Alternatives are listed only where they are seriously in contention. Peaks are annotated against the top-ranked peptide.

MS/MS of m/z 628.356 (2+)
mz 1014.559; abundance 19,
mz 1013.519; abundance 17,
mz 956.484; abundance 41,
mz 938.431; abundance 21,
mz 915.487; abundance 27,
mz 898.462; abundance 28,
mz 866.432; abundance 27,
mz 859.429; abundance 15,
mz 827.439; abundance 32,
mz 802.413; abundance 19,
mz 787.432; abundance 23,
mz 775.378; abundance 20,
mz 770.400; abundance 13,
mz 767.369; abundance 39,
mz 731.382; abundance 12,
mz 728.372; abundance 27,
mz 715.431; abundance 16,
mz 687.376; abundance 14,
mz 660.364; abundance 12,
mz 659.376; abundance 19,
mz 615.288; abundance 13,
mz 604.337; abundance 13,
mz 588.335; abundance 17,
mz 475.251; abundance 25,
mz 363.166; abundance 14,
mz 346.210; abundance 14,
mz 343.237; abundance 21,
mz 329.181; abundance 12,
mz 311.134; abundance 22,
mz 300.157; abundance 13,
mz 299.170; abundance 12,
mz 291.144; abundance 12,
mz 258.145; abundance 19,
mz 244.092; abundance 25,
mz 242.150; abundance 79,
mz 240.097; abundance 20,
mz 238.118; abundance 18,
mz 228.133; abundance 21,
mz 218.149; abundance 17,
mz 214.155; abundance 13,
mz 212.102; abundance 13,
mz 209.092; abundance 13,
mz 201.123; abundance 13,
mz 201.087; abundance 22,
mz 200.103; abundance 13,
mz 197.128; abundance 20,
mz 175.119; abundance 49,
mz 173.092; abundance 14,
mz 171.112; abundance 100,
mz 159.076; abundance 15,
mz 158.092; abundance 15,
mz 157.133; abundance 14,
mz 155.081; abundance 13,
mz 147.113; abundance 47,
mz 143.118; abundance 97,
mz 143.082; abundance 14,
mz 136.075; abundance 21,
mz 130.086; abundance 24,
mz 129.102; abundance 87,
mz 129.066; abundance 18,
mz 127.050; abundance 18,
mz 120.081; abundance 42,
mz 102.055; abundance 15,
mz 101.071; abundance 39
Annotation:
| m/z | ion |
|---|---|
| 147.11 | y1 |
| 218.15 | y2 |
| 346.21 | y3 |
| 475.25 | y4 |
| 588.34 | y5 |
| 659.38 | y6 |
| 787.43 | y7 |
| 915.49 | y8 |
| 1014.56 | y9 |
| 171.11 | b2 |
| 242.15 | b3 |
| 129.10 | y1-H2O |
| 130.09 | y1-NH3 |
| 201.12 | y2-NH3 |
| 329.18 | y3-NH3 |
| 770.40 | y7-NH3 |
| 898.46 | y8-NH3 |
| 143.12 | a2 |
| 214.16 | a3 |
| 299.17 | internal AVQ |
| 101.07 | immonium Q |
| 102.06 | immonium E |
Proposed sequence: VAAVQQALEQAK
Estimated probability: 99%
PTMs: none
Chemical formula: C54H94N16O18
Monoisotopic mass: 1254.6932 Da
Share of listed intensity explained: 47%
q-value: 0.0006

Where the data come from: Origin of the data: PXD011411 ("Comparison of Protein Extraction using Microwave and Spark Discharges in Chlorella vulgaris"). Biological source: Chlorella vulgaris. Recorded for this sample: material: whole cells; treatment: spark discharge; extract: pellet; time: directly processed. Peptides were generated by digestion with trypsin. MS instrument: Q Exactive | fragmentation: HCD.